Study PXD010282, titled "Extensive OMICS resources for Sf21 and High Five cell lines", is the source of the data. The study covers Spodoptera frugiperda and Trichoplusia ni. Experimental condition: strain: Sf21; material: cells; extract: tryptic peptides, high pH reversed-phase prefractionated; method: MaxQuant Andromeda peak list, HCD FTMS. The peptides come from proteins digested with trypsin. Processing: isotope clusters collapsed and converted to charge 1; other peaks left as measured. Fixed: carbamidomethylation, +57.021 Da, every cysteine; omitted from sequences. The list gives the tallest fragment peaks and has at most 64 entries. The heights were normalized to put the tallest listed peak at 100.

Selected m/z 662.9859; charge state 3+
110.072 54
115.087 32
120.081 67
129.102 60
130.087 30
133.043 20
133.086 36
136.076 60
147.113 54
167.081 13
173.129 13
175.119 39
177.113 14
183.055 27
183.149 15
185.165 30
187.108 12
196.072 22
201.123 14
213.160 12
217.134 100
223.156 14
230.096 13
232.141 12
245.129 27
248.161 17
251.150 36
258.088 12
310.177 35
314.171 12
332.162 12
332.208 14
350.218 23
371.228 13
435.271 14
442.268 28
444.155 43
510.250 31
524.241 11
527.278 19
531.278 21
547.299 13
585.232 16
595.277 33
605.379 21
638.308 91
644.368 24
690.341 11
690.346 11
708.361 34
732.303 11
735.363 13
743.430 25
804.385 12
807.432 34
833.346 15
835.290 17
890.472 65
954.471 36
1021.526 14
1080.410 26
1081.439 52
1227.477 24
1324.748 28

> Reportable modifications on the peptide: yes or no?
Yep: oxidation on M14.

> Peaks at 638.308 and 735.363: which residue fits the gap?
Spacing 97.055 -> proline (P), residue mass 97.053.

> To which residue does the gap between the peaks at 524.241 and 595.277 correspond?
Gap of 71.036 observed, consistent with residue mass 71.037 for alanine (A).

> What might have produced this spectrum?
HLVCQPCADVVLAM[Oxidation]ETK - 0.99

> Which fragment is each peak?
b5: 638.308
y1-H2O: 129.102
y1: 147.113
imm H: 110.072
int PCAD: 444.155
b2: 251.150
y6: 708.361
y7: 807.432
y5: 595.277
b4: 510.250
y1-NH3: 130.087
y7-CH4SO: 743.430
b3: 350.218
y5-CH4SO: 531.278
imm C(cam): 133.043
y2: 248.161
b3-H2O: 332.208
a2: 223.156
y9: 1021.526
b6: 735.363
int LAM[Oxidation]: 332.162
int DVV: 314.171
y4: 524.241
y6-H2O: 690.346

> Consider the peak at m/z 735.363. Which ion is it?
The ion at m/z 735.363 is b6, corresponding to the first 6 residues (HLVCQP), charge 1+.

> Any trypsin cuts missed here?
Zero missed sites.

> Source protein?
Uncharacterized protein LOC118280206 (LOC118280206, A0A9R0E4D1, Spodoptera frugiperda), residues 1239 to 1255 (other genes whose proteins hold it: 1).